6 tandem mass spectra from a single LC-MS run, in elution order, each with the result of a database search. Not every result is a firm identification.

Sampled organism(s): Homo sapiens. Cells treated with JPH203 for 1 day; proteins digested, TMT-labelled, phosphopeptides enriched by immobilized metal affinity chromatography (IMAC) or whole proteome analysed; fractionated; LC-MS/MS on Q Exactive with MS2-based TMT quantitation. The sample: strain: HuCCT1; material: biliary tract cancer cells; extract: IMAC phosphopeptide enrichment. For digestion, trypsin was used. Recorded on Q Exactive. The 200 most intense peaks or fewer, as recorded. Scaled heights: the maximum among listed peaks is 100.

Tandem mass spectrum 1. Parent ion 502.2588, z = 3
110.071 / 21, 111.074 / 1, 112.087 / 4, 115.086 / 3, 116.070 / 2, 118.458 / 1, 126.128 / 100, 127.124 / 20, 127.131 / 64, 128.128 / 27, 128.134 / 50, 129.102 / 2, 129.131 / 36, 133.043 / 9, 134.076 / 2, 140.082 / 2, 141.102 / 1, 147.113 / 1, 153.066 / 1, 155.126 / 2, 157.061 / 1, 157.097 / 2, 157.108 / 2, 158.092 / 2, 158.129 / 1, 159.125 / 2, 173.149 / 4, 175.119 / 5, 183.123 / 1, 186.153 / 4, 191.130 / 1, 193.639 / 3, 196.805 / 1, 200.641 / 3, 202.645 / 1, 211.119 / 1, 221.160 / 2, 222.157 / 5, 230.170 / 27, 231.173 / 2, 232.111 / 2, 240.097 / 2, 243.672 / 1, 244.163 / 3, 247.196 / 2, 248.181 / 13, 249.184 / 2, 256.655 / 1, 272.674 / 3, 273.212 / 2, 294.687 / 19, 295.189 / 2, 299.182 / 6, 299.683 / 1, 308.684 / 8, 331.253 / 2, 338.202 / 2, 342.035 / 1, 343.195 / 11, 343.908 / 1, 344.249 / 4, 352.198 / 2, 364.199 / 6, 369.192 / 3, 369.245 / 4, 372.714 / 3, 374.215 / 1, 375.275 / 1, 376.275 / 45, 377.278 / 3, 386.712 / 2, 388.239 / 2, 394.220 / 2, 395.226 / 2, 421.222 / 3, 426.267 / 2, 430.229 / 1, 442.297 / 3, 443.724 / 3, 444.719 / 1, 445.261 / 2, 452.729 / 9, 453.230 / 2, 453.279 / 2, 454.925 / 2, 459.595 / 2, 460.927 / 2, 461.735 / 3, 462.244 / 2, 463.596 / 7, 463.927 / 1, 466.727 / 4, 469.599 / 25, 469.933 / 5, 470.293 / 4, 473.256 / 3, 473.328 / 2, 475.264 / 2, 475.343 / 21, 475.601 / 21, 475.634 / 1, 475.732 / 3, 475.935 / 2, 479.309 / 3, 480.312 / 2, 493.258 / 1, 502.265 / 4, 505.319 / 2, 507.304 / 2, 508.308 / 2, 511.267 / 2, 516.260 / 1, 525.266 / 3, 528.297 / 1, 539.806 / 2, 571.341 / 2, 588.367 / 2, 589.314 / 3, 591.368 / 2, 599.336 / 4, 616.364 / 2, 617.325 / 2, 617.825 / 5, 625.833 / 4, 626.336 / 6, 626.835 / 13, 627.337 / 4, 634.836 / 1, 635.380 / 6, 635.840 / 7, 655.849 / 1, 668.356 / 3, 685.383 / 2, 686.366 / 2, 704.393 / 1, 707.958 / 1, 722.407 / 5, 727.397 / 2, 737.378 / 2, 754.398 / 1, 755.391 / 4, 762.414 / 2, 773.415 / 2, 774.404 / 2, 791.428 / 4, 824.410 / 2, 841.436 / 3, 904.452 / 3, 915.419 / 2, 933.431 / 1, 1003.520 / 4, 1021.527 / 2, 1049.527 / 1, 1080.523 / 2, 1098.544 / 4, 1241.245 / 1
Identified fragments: y1 (376.275), y2 (475.343), y3 (635.380), y4 (722.407), b1^2 (193.639), b2^2 (244.163), b3 (616.364), b3^2 (308.684), y4-H2O (704.393), y5-H3PO4 (791.428), y7-H3PO4 (1021.527), y7-H3PO4^2 (511.267), b2-NH3 (470.293), b3-NH3 (599.336), b4-H3PO4 (685.383), b4-H3PO4^2 (343.195), b5-H3PO4^2 (386.712), b6-H3PO4^2 (466.727), b7-H3PO4^2 (516.260), a3 (588.367), parent-H3PO4^3 (469.599), R-NH3 immonium (112.087), C(cam) immonium (133.043), whole tag (230.170), reporter ion (126.128), reporter ion (127.124), reporter ion (127.131), reporter ion (128.128), reporter ion (128.134), reporter ion (129.131), whole tag M+1 (231.173), y1 M+1 (377.278), parent-H3PO4^3 M+1 (469.933)
Assignment: [TMT6plex]-RTES[Phospho]SC[Carbamidomethyl]VK[TMT6plex] - 0.98
Mods: a TMT 6/10/11-plex tag on the N-terminus, phosphorylation on S4, carbamidomethylation on C6 and a TMT 6/10/11-plex tag on K8
From protein: E3 ubiquitin-protein ligase TRIP12 (TRIP12, Q14669)
Residues whose order the peaks leave open: none

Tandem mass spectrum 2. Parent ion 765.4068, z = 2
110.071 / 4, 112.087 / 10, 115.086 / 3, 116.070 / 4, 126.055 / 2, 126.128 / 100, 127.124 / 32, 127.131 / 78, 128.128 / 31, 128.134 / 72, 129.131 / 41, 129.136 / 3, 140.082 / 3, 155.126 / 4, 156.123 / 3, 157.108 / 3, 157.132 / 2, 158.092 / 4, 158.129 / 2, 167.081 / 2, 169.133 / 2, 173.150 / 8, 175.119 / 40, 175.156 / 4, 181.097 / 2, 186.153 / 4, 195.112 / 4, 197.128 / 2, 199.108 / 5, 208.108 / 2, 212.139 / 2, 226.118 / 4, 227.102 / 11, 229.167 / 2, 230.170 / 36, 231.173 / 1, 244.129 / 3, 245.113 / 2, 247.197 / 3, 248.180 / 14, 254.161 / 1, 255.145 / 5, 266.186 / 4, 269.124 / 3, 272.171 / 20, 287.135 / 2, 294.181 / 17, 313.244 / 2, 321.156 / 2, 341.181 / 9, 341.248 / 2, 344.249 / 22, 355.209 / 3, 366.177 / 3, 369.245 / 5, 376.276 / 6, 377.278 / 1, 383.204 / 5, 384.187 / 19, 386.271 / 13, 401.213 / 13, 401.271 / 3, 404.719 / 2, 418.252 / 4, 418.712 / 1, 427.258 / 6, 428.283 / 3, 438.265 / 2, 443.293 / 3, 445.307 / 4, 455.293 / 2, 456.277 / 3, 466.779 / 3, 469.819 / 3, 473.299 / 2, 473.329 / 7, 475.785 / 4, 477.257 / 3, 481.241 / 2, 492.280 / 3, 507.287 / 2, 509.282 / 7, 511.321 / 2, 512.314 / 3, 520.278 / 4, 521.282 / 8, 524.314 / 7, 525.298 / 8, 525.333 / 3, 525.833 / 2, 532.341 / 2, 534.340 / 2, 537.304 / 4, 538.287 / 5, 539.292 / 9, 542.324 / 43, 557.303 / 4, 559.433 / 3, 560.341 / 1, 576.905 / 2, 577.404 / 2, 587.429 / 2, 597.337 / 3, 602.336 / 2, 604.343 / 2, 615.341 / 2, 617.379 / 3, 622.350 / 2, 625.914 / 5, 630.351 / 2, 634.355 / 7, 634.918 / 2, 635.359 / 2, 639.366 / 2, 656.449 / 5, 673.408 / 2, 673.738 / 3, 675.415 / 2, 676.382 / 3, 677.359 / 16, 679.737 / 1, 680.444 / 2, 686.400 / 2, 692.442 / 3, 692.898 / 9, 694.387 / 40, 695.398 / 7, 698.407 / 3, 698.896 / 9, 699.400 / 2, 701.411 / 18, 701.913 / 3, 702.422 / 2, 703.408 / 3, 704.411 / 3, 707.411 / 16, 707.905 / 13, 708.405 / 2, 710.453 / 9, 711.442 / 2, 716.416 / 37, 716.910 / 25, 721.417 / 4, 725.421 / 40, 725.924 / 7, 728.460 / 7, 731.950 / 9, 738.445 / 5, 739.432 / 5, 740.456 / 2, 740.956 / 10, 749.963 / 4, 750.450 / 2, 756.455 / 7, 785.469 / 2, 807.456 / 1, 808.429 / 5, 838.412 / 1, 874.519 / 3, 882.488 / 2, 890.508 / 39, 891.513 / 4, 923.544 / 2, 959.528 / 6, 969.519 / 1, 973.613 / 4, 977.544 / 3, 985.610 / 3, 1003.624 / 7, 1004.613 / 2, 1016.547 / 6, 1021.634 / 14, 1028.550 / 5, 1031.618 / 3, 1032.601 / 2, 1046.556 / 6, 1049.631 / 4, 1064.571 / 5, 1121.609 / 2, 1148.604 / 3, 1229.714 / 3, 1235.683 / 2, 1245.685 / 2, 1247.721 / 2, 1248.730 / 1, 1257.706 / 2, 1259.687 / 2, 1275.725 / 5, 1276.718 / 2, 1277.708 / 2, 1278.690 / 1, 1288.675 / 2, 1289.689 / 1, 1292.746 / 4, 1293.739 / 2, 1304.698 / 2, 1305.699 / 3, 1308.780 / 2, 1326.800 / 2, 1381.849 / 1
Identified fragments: y1 (175.119), y3 (401.213), y5 (597.337), y6 (694.387), y8 (890.508), b1 (386.271), b2 (473.299), b5^2 (418.712), y1-H2O (157.108), y1-NH3 (158.092), y2-NH3 (287.135), y3-H2O (383.204), y3-NH3 (384.187), y6-H2O (676.382), y6-NH3 (677.359), y9-H3PO4 (959.528), y10-H3PO4 (1046.556), b2-H2O (455.293), b2-NH3 (456.277), b3-H3PO4 (542.324), b5-H3PO4 (738.445), b6-H3PO4^2 (418.252), b7-H3PO4^2 (466.779), b8-H3PO4 (1031.618), b10-H3PO4 (1257.706), a2 (445.307), parent-H3PO4^2 (716.416), internal PVP (294.181), internal PPVPE (520.278), R-NH3 immonium (112.087), whole tag (230.170), reporter ion (126.128), reporter ion (127.124), reporter ion (127.131), reporter ion (128.128), reporter ion (128.134), reporter ion (129.131), reporter ion (129.136), whole tag M+1 (231.173), y8 M+1 (891.513)
Assignment: [TMT6plex]-RSS[Phospho]PVPPVPER - 0.98
Mods: a TMT 6/10/11-plex tag on the N-terminus and phosphorylation on S3
From protein: Protein FAM83H (FAM83H, Q6ZRV2)
Residues whose order the peaks leave open: P4-V5, P7-V8, P9-E10

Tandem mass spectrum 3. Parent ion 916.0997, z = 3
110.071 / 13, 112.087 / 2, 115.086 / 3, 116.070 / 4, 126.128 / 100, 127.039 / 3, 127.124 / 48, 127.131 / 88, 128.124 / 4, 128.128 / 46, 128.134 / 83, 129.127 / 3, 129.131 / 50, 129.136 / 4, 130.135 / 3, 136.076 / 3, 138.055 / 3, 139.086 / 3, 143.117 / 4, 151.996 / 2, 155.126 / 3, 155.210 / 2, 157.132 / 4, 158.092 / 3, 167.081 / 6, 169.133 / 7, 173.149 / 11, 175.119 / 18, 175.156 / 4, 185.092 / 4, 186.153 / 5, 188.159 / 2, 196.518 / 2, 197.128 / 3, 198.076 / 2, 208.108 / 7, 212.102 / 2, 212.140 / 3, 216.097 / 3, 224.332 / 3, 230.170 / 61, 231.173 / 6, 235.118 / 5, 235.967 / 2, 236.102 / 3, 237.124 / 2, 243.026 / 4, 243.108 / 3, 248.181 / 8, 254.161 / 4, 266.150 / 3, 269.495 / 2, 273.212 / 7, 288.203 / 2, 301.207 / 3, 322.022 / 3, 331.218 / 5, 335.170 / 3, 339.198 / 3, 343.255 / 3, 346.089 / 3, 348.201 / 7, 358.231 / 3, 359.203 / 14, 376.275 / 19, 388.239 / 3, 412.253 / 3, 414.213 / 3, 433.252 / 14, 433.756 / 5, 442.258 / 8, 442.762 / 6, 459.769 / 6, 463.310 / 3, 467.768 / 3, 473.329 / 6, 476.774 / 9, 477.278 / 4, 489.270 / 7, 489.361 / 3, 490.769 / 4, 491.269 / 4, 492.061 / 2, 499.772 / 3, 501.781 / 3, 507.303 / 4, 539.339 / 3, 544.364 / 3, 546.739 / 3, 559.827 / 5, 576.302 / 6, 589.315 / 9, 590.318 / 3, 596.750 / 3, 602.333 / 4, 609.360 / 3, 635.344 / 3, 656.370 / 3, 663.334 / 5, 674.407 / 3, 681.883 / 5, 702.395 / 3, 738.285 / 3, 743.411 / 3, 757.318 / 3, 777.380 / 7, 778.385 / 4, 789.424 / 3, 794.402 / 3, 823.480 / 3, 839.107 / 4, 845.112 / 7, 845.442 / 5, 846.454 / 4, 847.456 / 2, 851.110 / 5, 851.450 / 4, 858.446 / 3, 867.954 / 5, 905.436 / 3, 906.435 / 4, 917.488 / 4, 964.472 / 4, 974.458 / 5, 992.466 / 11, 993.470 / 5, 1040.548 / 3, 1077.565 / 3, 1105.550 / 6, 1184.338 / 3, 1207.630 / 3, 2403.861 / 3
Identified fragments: y1 (175.119), y3 (359.203), b1 (301.207), b2 (358.231), b3 (489.270), b4 (576.302), b5 (663.334), b6 (777.380), b7 (905.436), b8 (992.466), b9 (1105.550), y1-NH3 (158.092), y6-H3PO4^2 (348.201), y8-H3PO4^2 (433.252), y9-H3PO4^2 (490.769), b8-H2O (974.458), a1 (273.212), a8 (964.472), R-NH3 immonium (112.087), whole tag (230.170), reporter ion (126.128), reporter ion (127.124), reporter ion (127.131), reporter ion (128.124), reporter ion (128.128), reporter ion (128.134), reporter ion (129.127), reporter ion (129.131), reporter ion (129.136), reporter ion (130.135), whole tag M+1 (231.173), y8-H3PO4^2 M+1 (433.756), y9-H3PO4^2 M+1 (491.269), b6 M+1 (778.385), b8 M+1 (993.470)
Assignment: [TMT6plex]-AGMSSNQSISS[Phospho]PVLDAVPRT[Phospho]PSR - 0.70 or [TMT6plex]-AGMSSNQSIS[Phospho]SPVLDAVPRT[Phospho]PSR - 0.25
From protein: Serine/arginine repetitive matrix protein 2 (SRRM2, Q9UQ35)

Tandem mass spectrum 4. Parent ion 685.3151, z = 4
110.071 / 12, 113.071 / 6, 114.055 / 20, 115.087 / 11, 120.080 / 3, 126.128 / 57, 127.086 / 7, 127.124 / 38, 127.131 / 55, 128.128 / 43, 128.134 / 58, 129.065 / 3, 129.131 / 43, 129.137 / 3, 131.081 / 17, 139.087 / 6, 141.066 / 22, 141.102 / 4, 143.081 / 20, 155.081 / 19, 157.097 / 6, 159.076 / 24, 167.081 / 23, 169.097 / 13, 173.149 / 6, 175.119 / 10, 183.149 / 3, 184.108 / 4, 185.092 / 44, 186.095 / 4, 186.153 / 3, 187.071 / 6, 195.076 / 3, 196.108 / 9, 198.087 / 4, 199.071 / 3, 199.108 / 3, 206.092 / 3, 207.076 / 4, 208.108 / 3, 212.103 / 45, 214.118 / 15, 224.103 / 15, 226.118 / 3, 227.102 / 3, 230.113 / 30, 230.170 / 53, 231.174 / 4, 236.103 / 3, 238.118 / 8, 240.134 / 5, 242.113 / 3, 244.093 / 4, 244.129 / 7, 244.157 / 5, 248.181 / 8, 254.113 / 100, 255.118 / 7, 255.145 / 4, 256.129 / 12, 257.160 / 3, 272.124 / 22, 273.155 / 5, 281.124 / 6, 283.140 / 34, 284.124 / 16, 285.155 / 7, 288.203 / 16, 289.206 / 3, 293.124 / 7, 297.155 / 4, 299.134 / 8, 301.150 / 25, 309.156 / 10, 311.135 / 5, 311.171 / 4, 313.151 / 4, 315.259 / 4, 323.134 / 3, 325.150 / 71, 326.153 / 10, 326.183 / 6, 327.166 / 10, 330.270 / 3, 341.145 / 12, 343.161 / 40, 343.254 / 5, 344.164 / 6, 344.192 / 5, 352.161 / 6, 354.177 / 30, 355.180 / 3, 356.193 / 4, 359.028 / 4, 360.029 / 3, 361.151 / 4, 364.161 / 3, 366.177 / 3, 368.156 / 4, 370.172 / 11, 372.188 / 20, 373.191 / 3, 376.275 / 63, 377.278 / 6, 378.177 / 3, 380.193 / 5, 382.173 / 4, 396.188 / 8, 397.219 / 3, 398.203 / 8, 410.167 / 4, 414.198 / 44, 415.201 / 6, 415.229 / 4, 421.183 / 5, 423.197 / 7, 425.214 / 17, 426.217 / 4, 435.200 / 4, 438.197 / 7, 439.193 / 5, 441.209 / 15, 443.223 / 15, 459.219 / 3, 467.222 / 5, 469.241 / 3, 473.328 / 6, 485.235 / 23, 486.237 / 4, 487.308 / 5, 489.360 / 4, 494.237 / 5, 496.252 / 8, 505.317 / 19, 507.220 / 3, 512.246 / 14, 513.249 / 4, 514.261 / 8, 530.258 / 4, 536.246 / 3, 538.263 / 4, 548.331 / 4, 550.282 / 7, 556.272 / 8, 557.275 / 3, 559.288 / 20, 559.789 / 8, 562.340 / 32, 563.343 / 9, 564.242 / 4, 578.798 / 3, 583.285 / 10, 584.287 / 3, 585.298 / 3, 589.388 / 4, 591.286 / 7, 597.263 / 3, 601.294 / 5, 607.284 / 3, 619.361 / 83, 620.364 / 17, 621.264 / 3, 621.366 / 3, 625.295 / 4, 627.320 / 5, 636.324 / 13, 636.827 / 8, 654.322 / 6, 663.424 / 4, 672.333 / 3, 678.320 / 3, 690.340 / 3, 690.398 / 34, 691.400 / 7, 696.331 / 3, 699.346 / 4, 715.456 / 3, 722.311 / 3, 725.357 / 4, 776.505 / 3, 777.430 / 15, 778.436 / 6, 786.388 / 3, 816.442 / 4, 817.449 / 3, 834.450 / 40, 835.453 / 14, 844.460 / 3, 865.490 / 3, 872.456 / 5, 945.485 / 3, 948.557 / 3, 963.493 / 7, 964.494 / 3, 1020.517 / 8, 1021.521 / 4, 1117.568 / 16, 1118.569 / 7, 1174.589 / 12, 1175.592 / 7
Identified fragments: y1 (376.275), y2 (505.317), y3 (562.340), y4 (619.361), y5 (690.398), y6 (777.430), y7 (834.450), y8 (963.493), y9 (1020.517), y10 (1117.568), y10^2 (559.288), y11 (1174.589), y12^2 (636.324), b1 (114.055), b2 (185.092), b3 (272.124), b4 (343.161), b5 (414.198), b6 (485.235), b7 (556.272), y2-H2O (487.308), y2-H2O^2 (244.157), y7-H2O (816.442), y8-H2O (945.485), y10-H2O^2 (550.282), y11-H2O^2 (578.798), y12-H2O^2 (627.320), y14-H3PO4^2 (699.346), b2-H2O (167.081), b3-H2O (254.113), b4-H2O (325.150), b5-H2O (396.188), b6-H2O (467.222), b7-H2O (538.263), b8-H2O (625.295), b9-H2O (696.331), a2 (157.097), a3 (244.129), internal AA-CO (115.087), internal PG-CO (127.086), internal AG (129.065), internal AS-CO (131.081), internal AS-H2O (141.066), internal AA (143.081), internal PG (155.081), internal AS (159.076), internal GE (187.071), internal GPG (212.103), internal AAA (214.118), internal ASA (230.113), internal GEG (244.093), internal PGE (284.124), internal AAAA (285.155), internal ASAA (301.150), internal PGPG (309.156), internal GPGE (341.145), internal PGPGE (438.197), whole tag (230.170), reporter ion (126.128), reporter ion (127.124), reporter ion (127.131), reporter ion (128.128), reporter ion (128.134), reporter ion (129.131), reporter ion (129.137), b2 M+1 (186.095), whole tag M+1 (231.174), b3-H2O M+1 (255.118), b4-H2O M+1 (326.153), b4 M+1 (344.164), y1 M+1 (377.278), b5 M+1 (415.201), b6 M+1 (486.237), b7 M+1 (557.275), y10^2 M+1 (559.789), y3 M+1 (563.343), y4 M+1 (620.364), y4 M+2 (621.366), y12^2 M+1 (636.827), y5 M+1 (691.400), y6 M+1 (778.436), y7-H2O M+1 (817.449), y7 M+1 (835.453), y8 M+1 (964.494), y9 M+1 (1021.521), y10 M+1 (1118.569), y11 M+1 (1175.592)
Assignment: [Acetyl]-AASAAAASAAAASAASGS[Phospho]PGPGEGSAGGEK[TMT6plex] - 0.70 or [Acetyl]-AASAAAAS[Phospho]AAAASAASGSPGPGEGSAGGEK[TMT6plex] - 0.15 or [Acetyl]-AASAAAASAAAAS[Phospho]AASGSPGPGEGSAGGEK[TMT6plex] - 0.10 or [Acetyl]-AASAAAASAAAASAAS[Phospho]GSPGPGEGSAGGEK[TMT6plex] - 0.05
From protein: Transcription intermediary factor 1-beta (TRIM28, Q13263)

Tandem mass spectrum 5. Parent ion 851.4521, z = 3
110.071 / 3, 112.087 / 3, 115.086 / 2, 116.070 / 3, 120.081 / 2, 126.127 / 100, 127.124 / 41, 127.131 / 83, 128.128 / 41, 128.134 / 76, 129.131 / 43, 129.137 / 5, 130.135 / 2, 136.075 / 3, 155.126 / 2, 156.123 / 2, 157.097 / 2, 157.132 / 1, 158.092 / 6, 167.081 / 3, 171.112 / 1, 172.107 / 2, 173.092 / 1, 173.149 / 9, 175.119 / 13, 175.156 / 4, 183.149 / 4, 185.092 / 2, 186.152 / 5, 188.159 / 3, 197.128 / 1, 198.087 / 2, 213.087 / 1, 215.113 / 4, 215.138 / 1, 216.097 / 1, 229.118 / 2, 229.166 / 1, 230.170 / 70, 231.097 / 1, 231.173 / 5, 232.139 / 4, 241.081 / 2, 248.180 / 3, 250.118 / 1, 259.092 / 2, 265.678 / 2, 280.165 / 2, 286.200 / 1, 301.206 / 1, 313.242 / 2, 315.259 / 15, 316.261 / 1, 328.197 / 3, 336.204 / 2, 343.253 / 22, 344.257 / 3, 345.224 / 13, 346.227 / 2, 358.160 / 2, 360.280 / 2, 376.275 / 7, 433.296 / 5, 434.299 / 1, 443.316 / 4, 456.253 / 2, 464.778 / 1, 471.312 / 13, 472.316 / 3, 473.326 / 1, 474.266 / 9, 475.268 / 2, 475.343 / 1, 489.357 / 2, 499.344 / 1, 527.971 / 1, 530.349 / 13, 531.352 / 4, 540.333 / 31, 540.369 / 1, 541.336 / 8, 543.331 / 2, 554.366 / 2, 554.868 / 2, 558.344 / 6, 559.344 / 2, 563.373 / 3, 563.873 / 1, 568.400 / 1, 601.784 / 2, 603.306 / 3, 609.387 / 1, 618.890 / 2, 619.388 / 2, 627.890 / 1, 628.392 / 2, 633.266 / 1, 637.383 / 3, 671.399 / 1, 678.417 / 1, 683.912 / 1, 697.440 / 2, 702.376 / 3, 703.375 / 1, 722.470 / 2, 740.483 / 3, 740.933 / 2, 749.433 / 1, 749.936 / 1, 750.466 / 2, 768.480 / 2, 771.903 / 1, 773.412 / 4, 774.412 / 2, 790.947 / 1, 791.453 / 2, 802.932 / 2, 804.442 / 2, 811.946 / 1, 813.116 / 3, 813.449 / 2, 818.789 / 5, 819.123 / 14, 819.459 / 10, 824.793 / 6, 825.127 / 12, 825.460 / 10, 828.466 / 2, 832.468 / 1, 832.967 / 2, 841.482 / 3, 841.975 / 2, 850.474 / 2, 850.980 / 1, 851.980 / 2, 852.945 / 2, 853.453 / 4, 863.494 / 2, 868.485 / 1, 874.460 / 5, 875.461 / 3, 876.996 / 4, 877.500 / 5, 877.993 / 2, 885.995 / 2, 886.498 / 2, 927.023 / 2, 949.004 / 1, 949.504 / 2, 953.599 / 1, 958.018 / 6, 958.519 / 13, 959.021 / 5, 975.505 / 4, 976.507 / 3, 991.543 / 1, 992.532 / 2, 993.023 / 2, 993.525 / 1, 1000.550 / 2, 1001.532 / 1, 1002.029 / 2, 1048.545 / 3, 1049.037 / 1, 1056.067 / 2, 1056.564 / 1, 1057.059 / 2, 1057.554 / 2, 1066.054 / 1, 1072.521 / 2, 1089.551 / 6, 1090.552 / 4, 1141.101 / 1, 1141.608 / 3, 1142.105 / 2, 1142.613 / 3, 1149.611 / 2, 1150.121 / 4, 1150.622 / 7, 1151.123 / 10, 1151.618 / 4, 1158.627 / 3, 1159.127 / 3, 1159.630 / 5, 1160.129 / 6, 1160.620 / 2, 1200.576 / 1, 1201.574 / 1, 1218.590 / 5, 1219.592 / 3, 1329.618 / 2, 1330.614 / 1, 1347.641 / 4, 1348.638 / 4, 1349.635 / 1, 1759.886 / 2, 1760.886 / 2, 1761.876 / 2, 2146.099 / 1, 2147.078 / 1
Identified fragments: y1 (175.119), y2 (232.139), y3 (345.224), y4 (474.266), y5 (603.306), y6 (702.376), y7 (773.412), y8 (874.460), y9 (975.505), y10 (1089.551), y11 (1218.590), y12 (1347.641), y15^2 (958.018), b1 (343.253), b2 (471.312), y1-NH3 (158.092), y2-NH3 (215.113), y3-NH3 (328.197), y4-H2O (456.253), y10-NH3 (1072.521), y11-H2O (1200.576), y12-H2O (1329.618), y15-H2O^2 (949.004), y15-NH3^2 (949.504), y16-H3PO4^2 (992.532), b3-H3PO4 (540.333), b4-H3PO4 (637.383), b5-H3PO4 (750.466), b6-H3PO4^2 (554.366), b7-H3PO4^2 (618.890), b10-H3PO4^2 (790.947), b11-H3PO4^2 (841.482), b12-H3PO4^2 (876.996), a1 (315.259), a2 (443.316), parent-H3PO4^3 (818.789), internal AV (171.112), internal TA (173.092), internal NT-H2O (198.087), internal NT (216.097), internal VE (229.118), internal EE-CO (231.097), internal EE-H2O (241.081), internal EE (259.092), internal VEE (358.160), internal PIK[TMT6plex] (568.400), internal PIK[TMT6plex]E (697.440), R-NH3 immonium (112.087), whole tag (230.170), reporter ion (126.127), reporter ion (127.124), reporter ion (127.131), reporter ion (128.128), reporter ion (128.134), reporter ion (129.131), reporter ion (129.137), reporter ion (130.135), whole tag M+1 (231.173), a1 M+1 (316.261), b1 M+1 (344.257), y3 M+1 (346.227), b2 M+1 (472.316), y4 M+1 (475.268), b3-H3PO4 M+1 (541.336), b6-H3PO4^2 M+1 (554.868), b7-H3PO4^2 M+1 (619.388), y6 M+1 (703.375), y7 M+1 (774.412), b10-H3PO4^2 M+1 (791.453), parent-H3PO4^3 M+1 (819.123), parent-H3PO4^3 M+2 (819.459), y8 M+1 (875.461), b12-H3PO4^2 M+1 (877.500), y15^2 M+1 (958.519), y15^2 M+2 (959.021), y9 M+1 (976.507), y10 M+1 (1090.552), y11-H2O M+1 (1201.574), y11 M+1 (1219.592), y12-H2O M+1 (1330.614), y12 M+1 (1348.638), y12 M+2 (1349.635)
Assignment: [TMT6plex]-LQS[Phospho]PIK[TMT6plex]EENTTAVEEIGR - 0.99
Mods: a TMT 6/10/11-plex tag on the N-terminus, phosphorylation on S3 and a TMT 6/10/11-plex tag on K6
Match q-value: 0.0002
From protein: MAP3K12-binding inhibitory protein 1 (MBIP, Q9NS73)
Residues whose order the peaks leave open: P4-K6

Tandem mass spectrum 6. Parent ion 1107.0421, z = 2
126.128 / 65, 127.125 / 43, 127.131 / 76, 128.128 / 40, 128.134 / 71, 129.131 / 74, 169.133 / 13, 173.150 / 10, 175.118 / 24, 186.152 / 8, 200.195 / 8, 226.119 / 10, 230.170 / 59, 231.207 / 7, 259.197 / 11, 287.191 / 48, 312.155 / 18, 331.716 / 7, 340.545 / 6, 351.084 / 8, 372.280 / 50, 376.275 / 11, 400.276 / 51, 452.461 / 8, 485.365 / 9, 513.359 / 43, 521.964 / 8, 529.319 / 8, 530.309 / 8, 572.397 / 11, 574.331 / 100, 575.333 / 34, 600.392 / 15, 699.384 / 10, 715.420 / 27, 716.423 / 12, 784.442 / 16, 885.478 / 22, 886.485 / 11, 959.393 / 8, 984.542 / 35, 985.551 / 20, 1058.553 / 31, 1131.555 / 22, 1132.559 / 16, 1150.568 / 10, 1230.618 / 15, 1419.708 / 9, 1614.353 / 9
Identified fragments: y1 (175.118), y6 (574.331), y9 (885.478), y10 (984.542), b1 (287.191), b2 (400.276), b3 (513.359), b4 (600.392), b5 (715.420), b6-H3PO4 (784.442), b9-H3PO4 (1131.555), b10-H3PO4 (1230.618), a1 (259.197), a2 (372.280), a3 (485.365), a4 (572.397), internal DVP (312.155), whole tag (230.170), reporter ion (126.128), reporter ion (127.125), reporter ion (127.131), reporter ion (128.128), reporter ion (128.134), reporter ion (129.131), y6 M+1 (575.333), b5 M+1 (716.423), y9 M+1 (886.485), y10 M+1 (985.551), b9-H3PO4 M+1 (1132.559)
Assignment: [TMT6plex]-GLLSDS[Phospho]MTDVPVDTGVAAR - 0.75 or [TMT6plex]-GLLSDSMT[Phospho]DVPVDTGVAAR - 0.20
From protein: Tumor protein D54 (TPD52L2, O43399)